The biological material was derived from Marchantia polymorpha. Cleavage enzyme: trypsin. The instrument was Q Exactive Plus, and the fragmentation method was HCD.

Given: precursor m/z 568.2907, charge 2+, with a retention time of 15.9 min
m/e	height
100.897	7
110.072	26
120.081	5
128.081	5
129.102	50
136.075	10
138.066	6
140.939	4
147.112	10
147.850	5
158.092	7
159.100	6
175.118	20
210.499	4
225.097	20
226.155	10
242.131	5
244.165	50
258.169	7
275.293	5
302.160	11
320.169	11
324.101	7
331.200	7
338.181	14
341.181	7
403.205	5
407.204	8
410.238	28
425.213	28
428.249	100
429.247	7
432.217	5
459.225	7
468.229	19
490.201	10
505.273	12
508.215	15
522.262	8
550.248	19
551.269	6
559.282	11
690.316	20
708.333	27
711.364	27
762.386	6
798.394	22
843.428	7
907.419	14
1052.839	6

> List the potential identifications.
1. LSHSPADPSPK - very strong, 99%

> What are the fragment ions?
imm H	110.072
y1-H2O	129.102
y1	147.112
int(SH)	225.097
y2-H2O	226.155
y2	244.165
b3-H2O	320.169
y3	331.200
b3	338.181
b4-H2O	407.204
y4-H2O	410.238
b4	425.213
y4	428.249
y9-H2O^2	459.225
y9^2	468.229
b5	522.262
parent-H2O^2	559.282
b7-H2O	690.316
b7	708.333
y7	711.364
y8	798.394

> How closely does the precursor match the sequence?
The theoretical m/z is 568.2907, which gives an error of -0.1 ppm.